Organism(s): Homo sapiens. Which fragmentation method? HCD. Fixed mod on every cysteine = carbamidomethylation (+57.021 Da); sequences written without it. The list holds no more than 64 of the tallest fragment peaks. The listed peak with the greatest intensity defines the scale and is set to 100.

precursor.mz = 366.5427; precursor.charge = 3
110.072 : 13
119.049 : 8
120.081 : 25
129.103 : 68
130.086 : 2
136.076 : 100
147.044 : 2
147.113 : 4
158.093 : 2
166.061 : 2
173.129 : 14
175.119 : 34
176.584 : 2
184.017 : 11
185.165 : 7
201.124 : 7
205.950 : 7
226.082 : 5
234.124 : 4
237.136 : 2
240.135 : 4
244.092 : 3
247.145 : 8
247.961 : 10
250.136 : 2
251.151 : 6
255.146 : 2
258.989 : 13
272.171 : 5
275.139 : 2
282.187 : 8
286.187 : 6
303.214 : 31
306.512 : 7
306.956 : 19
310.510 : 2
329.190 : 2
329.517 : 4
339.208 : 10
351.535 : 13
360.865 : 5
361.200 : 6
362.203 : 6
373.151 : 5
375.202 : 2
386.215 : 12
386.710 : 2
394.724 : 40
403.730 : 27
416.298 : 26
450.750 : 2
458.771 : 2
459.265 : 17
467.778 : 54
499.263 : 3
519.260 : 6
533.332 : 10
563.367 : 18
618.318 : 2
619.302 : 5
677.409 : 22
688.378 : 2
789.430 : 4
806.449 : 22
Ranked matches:
1) YKENFLKR, probability 99%
Modified residues: none | Chemical formula: C51H80N14O13 | Calculated monoisotopic mass: 1096.6029 Da | Matched intensity: 61% | Backbone bonds with an ion: 7 of 7 | Source protein: Ubiquitin carboxyl-terminal hydrolase 39 (USP39, Q53GS9) | Residues the ladder does not order: none
Fragment ions: 120.081: imm. F, 136.076: imm. Y, 158.093: y1-NH3, 175.119: y1, 226.082: internal EN-H2O, 244.092: internal EN, 275.139: b2-NH3, 282.187: y4²⁺, 286.187: y2-NH3, 303.214: y2, 339.208: y5²⁺, 360.865: prec-NH3³⁺, 361.200: prec-NH3³⁺ M+1, 375.202: internal NFL, 394.724: y6-H2O²⁺, 403.730: y6²⁺, 416.298: y3, 458.771: y7-H2O²⁺, 459.265: y7-NH3²⁺, 467.778: y7²⁺, 519.260: internal KENF, 563.367: y4, 677.409: y5, 789.430: y6-NH3, 806.449: y6